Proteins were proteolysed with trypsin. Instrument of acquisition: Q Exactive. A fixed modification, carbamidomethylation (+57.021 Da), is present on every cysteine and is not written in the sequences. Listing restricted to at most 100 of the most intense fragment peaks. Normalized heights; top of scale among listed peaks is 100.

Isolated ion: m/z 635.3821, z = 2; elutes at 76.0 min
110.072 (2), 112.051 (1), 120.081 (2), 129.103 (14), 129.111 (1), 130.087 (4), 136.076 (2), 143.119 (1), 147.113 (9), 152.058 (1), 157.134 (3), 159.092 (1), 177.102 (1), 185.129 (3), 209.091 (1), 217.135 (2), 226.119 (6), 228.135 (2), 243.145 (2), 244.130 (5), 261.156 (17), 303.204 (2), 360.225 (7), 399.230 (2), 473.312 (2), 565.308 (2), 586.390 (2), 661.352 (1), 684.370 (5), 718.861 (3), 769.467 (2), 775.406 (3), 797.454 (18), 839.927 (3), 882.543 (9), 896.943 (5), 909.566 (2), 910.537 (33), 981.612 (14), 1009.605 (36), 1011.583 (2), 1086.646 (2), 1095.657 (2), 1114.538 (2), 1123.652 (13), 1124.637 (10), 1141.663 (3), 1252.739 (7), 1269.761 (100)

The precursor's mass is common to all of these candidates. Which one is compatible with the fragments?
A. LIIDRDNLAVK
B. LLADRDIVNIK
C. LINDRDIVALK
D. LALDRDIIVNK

Candidate D, LALDRDIIVNK. b and y ions with a match: 2 for A, 7 for B, 2 for C and 12 for D.

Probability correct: 0.98
Peak labels: {"y1": 147.113, "y2": 261.156, "y3": 360.225, "y4": 473.312, "y5": 586.390, "b2": 185.129, "b6": 684.370, "b7": 797.454, "b7 2+": 399.230, "b8": 910.537, "b9": 1009.605, "b10": 1123.652, "y1-H2O": 129.103, "y1-NH3": 130.087, "y2-H2O": 243.145, "y2-NH3": 244.130, "a2": 157.134, "a8": 882.543, "a9": 981.612, "a10": 1095.657, "parent": 1269.761}